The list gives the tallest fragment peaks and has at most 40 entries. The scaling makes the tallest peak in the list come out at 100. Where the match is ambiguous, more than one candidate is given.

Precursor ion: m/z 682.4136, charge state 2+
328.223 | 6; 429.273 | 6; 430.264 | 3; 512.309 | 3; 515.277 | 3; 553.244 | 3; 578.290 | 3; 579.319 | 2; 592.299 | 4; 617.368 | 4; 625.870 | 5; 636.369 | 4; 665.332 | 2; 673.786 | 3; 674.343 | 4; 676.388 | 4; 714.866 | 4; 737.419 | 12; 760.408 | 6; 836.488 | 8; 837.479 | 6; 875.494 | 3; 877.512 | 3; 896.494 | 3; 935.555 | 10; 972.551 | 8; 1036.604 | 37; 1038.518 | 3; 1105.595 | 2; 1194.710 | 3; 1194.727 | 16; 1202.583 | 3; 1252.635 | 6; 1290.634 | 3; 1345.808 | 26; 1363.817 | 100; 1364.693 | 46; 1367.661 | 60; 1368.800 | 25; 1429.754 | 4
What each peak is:
- 328.223: b2
- 429.273: b3
- 625.870: y11++
- 636.369: y6
- 737.419: y7
- 836.488: y8
- 935.555: y9
- 1036.604: y10
- 1363.817: precursor
Rank 1: LK[+86.0368]TVVTSVFGVK - fairly high, 90%
Modifications: hydroxyisobutyrylation on K2 | Mass error: +0.3 ppm | Explained intensity: 41% | Backbone bonds with an ion: 6 of 11 | Observed mass: 1362.813 Da

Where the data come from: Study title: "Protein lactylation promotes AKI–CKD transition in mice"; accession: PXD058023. The sample originates from Mus musculus. Digestion was done with trypsin. These spectra were measured on timsTOF Pro. The software merged each recognised isotope cluster into one peak at charge 1.